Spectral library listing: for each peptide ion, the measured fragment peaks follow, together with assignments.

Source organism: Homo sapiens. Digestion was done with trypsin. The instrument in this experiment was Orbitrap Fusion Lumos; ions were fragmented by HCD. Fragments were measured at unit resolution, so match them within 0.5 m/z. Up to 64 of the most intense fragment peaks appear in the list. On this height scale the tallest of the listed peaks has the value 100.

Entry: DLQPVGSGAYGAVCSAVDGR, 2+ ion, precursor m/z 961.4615
157.03	20	y1-H2O
169.15	32	?
171.10	17	?
199.05	15	?
201.08	52	a2
227.16	17	?
229.07	33	b2
232.12	35	y2
233.18	15	?
245.20	16	?
341.10	16	?
347.11	15	y3
356.12	20	?
357.16	24	b3
399.10	16	?
469.16	15	?
528.42	18	?
531.10	17	?
570.28	15	?
581.31	15	?
604.24	16	y6
614.19	15	?
707.24	22	y7
715.23	18	?
716.40	14	?
737.24	20	b8-NH3
764.71	14	?
766.46	15	?
774.86	14	?
783.35	55	y17++
784.18	20	?
806.45	26	y8
808.33	15	b9-NH3
838.51	24	y18-H2O++
876.99	21	?
879.49	24	?
895.09	16	y19-H2O++
906.32	15	?
920.48	17	?
921.68	16	?
934.36	65	y10
935.48	17	y10 isotope
980.44	25	?
1051.51	19	?
1081.28	15	?
1097.43	34	y11
1098.43	20	y11 isotope
1118.58	18	?
1163.69	15	?
1168.61	16	y12
1181.62	14	?
1188.58	15	?
1225.54	47	y13
1226.58	18	y13 isotope
1300.52	16	b14-H2O
1307.56	17	?
1308.49	22	?
1312.53	16	y14
1313.61	15	y14 isotope
1369.55	86	y15
1370.58	42	y15 isotope
1468.65	17	y16
1565.77	100	y17
1566.77	53	y17 isotope
Confidence: firm

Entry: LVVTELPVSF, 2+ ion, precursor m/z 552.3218
110.05	13	?
120.05	37	imm. F
130.07	9	?
166.03	85	y1
167.04	7	?
169.15	21	?
185.20	51	a2
197.06	22	?
200.97	9	?
207.11	21	?
213.10	45	b2
233.18	7	?
235.09	10	?
252.07	8	?
253.04	100	y2
254.01	9	?
266.07	7	?
284.06	20	a3
310.08	17	?
312.07	16	b3
326.14	12	?
344.07	18	?
366.00	7	?
376.78	9	?
377.89	8	?
378.97	14	?
395.08	10	?
397.18	7	?
409.22	12	?
410.24	9	?
411.29	11	?
413.08	9	b4
415.11	10	?
423.13	11	?
425.10	19	?
431.15	12	y4-H2O
437.20	8	?
438.08	8	?
439.10	20	?
443.22	27	?
444.19	7	?
449.15	49	y4
450.21	10	y4 isotope
451.34	7	?
457.14	10	?
496.25	9	?
497.25	12	?
505.97	14	?
507.15	15	?
508.18	7	?
524.23	36	b5-H2O
534.23	17	?
535.10	28	?
538.20	13	?
540.25	8	?
542.23	28	b5
543.19	7	b5 isotope
556.19	19	?
637.30	13	b6-H2O
639.31	7	?
655.24	30	b6
656.28	12	b6 isotope
738.46	7	?
752.43	11	b7
Confidence: firm